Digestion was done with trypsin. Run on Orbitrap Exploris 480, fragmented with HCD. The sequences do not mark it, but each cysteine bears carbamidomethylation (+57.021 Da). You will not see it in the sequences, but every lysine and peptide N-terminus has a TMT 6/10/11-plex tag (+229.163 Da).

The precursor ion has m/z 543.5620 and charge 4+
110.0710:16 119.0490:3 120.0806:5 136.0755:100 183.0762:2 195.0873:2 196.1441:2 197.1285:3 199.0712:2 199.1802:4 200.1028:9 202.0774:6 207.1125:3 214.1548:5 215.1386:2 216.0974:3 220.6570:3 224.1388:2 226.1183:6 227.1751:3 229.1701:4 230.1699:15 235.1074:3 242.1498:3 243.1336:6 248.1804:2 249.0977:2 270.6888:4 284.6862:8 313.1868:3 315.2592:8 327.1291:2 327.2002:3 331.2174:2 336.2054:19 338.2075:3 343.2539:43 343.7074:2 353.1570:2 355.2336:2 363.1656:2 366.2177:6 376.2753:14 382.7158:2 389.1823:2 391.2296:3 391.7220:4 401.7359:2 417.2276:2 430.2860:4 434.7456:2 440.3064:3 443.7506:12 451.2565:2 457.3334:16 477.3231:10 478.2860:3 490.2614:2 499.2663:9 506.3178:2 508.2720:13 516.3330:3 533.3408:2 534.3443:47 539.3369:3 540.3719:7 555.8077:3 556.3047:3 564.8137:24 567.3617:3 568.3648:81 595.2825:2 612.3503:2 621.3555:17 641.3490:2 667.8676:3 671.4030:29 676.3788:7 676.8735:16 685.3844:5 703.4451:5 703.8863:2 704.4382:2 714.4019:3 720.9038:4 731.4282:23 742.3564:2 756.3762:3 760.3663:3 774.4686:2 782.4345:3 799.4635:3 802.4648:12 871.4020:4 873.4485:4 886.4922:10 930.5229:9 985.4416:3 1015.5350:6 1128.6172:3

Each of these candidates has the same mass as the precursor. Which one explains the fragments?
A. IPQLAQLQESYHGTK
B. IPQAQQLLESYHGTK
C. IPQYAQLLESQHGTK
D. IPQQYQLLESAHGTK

The peptide is IPQYAQLLESQHGTK (C). Compare the matched b and y ions: 8 for A, 8 for B, 21 for C and 8 for D.

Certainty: 99%
Peak identities: {"110.0710": "imm(H)", "136.0755": "imm(Y)", "195.0873": "int(HG)", "199.1802": "int(LL-CO)", "200.1028": "int(AQ)", "207.1125": "int(YA-CO)", "214.1548": "int(QL-CO)", "215.1386": "int(LE-CO)", "216.0974": "int(SQ)", "226.1183": "int(PQ)", "227.1751": "int(LL)", "230.1699": "tag ion", "235.1074": "int(YA)", "242.1498": "int(QL)", "243.1336": "int(LE)", "313.1868": "int(AQL)", "315.2592": "a1", "327.2002": "y4-H2O++", "336.2054": "y4++", "343.2539": "b1", "353.1570": "int(SQH)", "355.2336": "int(QLL)", "363.1656": "int(QYA)", "376.2753": "y1", "389.1823": "int(PQY)", "391.2296": "y5-H2O++", "391.7220": "y5-NH3++", "434.7456": "y6-H2O++", "440.3064": "b2", "443.7506": "y6++", "477.3231": "y2", "499.2663": "y7-H2O++", "508.2720": "y7++", "516.3330": "y3-H2O", "534.3443": "y3", "540.3719": "a3", "555.8077": "y8-H2O++", "556.3047": "y8-NH3++", "564.8137": "y8++", "568.3648": "b3", "612.3503": "y9-H2O++", "621.3555": "y9++", "671.4030": "y4", "676.3788": "y10-H2O++", "676.8735": "y10-NH3++", "685.3844": "y10++", "714.4019": "b4-NH3", "720.9038": "y11++", "731.4282": "b4", "774.4686": "a5", "782.4345": "y5-NH3", "799.4635": "y5", "802.4648": "b5", "886.4922": "y6", "930.5229": "b6", "1015.5350": "y7", "1128.6172": "y8"}